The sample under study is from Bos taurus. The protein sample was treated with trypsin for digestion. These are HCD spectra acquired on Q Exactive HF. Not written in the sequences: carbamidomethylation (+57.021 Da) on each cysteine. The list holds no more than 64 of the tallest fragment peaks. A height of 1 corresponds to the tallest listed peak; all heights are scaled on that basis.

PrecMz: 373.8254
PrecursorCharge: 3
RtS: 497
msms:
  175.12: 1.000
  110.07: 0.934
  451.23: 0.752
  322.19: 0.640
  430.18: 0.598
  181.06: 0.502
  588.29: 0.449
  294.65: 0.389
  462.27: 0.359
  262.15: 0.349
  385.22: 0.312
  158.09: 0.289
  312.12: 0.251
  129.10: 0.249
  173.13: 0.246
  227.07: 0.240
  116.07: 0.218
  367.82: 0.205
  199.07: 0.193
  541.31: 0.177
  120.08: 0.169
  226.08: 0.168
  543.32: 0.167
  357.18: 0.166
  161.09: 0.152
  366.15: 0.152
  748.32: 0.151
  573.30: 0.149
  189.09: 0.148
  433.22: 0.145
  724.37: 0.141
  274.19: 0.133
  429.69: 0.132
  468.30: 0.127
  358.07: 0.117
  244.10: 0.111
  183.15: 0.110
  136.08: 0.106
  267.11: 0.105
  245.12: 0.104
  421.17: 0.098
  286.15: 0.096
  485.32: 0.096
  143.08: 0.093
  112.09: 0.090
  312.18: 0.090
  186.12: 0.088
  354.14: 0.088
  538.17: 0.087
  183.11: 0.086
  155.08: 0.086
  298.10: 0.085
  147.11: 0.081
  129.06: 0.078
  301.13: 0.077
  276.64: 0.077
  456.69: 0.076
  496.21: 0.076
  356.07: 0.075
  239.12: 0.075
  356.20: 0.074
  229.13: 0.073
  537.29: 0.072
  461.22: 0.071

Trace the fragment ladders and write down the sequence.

The precursor has m/z 373.8254 and charge 3+, which gives a neutral mass of 1118.454 Da.

In the y series, reading runs from the C-terminus and begins at water plus a proton (19.018):
y1 175.12: +156.10 = R
y2 322.19: +147.07 = F
y3 451.23: +129.04 = E
y4 588.29: +137.06 = H
y5 748.32: +160.03 = C(+57.02)
Subtract the last y ion from the whole peptide (MH+): 371.14 = a stretch of undetermined residues

Reading, N- to C-terminus: [371.14]CHEFR (unresolved stretches are given as masses).

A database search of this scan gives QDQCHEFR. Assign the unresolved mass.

- QDQ: calculated 371.144, observed 371.14
Whole peptide: calculated 1118.456 Da, measured 1118.454.

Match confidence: 99%
Ions assigned: 175.12 is y1 | 110.07 is imm. H | 451.23 is y3 | 322.19 is y2 | 430.18 is y6-17^2 | 588.29 is y4 | 294.65 is y4^2 | 158.09 is y1-17 | 227.07 is b2-17 | 367.82 is parent-18^3 | 120.08 is imm. F | 226.08 is b2-18 | 366.15 is y5-17^2 | 748.32 is y5 | 433.22 is y3-18 | 429.69 is y6-18^2 | 244.10 is b2 | 267.11 is int(HE) | 112.09 is imm. R-17 | 354.14 is b3-18 | 298.10 is int(CH) | 496.21 is y7^2